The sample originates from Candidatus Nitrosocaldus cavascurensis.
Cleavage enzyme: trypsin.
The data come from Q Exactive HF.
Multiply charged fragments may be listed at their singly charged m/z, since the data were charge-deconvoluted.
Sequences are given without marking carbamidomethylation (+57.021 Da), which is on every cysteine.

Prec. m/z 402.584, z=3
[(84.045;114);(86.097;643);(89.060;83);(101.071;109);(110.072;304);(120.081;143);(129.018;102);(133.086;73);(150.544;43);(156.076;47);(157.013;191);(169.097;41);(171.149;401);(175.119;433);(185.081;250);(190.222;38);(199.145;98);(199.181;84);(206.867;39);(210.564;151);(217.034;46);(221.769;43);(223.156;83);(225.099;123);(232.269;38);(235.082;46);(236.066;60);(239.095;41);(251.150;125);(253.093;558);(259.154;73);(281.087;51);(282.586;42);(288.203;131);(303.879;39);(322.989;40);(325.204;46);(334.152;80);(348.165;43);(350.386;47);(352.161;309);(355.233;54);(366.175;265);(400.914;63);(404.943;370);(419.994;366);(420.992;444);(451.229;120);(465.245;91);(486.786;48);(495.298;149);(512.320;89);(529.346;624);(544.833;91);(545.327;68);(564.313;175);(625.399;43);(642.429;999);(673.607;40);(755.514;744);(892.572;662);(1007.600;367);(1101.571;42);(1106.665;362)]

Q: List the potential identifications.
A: VVDHLIQLLR, probability 99%

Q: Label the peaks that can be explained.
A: imm. Q-NH3 = 84.045, imm. L/I = 86.097, imm. Q = 101.071, imm. H = 110.072, a2 = 171.149, y1 = 175.119, b2 = 199.145, int HL-CO = 223.156, int DH-CO = 225.099, int HL = 251.150, int DH = 253.093, y2 = 288.203, int VDH = 352.161, int LIQ = 355.233, int DHL = 366.175, b4 = 451.229, int VDHL = 465.245, y8-H2O(2+) = 495.298, y4-NH3 = 512.320, y4 = 529.346, y9-H2O(2+) = 544.833, y9-NH3(2+) = 545.327, b5 = 564.313, y5-NH3 = 625.399, y5 = 642.429, y6 = 755.514, y7 = 892.572, y8 = 1007.600, y9 = 1106.665